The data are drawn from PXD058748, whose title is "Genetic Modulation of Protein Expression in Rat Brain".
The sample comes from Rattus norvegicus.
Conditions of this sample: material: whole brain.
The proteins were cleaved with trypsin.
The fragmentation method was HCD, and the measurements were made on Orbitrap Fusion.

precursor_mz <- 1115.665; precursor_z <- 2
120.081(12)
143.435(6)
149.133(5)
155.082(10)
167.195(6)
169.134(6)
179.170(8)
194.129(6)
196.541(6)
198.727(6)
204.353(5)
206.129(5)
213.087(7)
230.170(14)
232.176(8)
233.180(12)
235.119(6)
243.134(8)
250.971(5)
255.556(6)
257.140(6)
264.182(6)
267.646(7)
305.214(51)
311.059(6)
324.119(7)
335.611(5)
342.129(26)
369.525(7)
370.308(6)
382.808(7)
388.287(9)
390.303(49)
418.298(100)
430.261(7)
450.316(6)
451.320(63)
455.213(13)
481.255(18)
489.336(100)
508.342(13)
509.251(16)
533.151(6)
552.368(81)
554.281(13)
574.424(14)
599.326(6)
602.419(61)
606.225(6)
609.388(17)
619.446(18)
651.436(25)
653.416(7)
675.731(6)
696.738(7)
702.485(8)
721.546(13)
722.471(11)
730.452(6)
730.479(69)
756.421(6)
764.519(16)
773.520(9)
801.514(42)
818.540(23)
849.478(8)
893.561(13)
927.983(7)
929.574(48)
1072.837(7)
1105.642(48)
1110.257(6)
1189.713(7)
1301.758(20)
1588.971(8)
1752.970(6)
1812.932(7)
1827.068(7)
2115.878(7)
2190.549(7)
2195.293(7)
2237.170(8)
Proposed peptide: (tmtpro)-LALQAQPVPDELVTK(tmtpro) [very strong]
Mods: a TMTpro tag on the N-terminus and a TMTpro tag on K15
Matched intensity: 65%
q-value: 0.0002
Protein match: Ankyrin 1 (Ank1, A0A8I5ZJ94)
Organism: Rattus norvegicus
Neutral mass: 2229.315 Da
Order taken from the database: P7-V8, P9-D10
Peak annotations:
y1	451.320
y2	552.368
y3	651.436
y4	764.519
y5	893.561
y7	1105.642
y9	1301.758
b1	418.298
b2	489.336
b3	602.419
b4	730.479
b5	801.514
b6	929.574
a1	390.303
a3	574.424
a4	702.485
a5	773.520
int. PD	213.087
int. EL	243.134
int. PDE-H2O	324.119
int. PDE	342.129
int. PDEL	455.213
int. PDELV	554.281
whole tag	305.214